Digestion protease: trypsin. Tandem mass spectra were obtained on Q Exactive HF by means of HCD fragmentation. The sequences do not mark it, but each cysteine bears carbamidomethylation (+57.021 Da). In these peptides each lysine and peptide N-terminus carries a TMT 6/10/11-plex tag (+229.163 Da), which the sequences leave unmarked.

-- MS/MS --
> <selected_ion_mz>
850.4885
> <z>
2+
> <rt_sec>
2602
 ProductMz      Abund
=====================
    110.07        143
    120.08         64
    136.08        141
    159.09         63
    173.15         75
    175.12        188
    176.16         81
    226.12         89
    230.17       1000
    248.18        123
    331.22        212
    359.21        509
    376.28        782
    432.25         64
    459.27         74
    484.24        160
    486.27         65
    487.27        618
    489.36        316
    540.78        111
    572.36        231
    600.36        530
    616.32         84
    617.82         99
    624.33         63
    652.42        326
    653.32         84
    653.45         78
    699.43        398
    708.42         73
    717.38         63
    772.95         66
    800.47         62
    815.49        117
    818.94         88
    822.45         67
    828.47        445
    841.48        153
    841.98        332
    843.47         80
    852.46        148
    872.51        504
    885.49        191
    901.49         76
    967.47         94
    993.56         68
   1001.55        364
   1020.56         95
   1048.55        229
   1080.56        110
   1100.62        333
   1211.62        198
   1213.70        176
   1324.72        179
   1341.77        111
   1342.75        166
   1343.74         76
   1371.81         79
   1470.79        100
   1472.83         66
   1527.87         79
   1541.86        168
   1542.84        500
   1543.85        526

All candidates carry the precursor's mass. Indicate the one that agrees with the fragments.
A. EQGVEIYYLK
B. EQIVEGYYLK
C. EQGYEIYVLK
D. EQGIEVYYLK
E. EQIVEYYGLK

Best fit: B
Count the b and y ions that match: 12 for A, 17 for B, 8 for C, 12 for D and 14 for E.

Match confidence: 99%
Labelled peaks: 376.28 = y_1 +K, 489.36 = y_2 +L, 652.42 = y_3 +Y, 815.49 = y_4 +Y, 872.51 = y_5 +G, 1001.55 = y_6 +E, 1100.62 = y_7 +V, 1213.70 = y_8 +I, 1341.77 = y_9 +Q, 359.21 = b_1 +E, 487.27 = b_2 +Q, 600.36 = b_3 +I, 699.43 = b_4 +V, 828.47 = b_5 +E, 885.49 = b_6 +G, 1048.55 = b_7 +Y, 1211.62 = b_8 +Y, 331.22 = a_1, 459.27 = a_2, 572.36 = a_3, 800.47 = a_5, 1020.56 = a_7, 841.48 = parent-H2O++, 841.98 = parent-NH3++, 136.08 = immonium Y, 230.17 = tag ion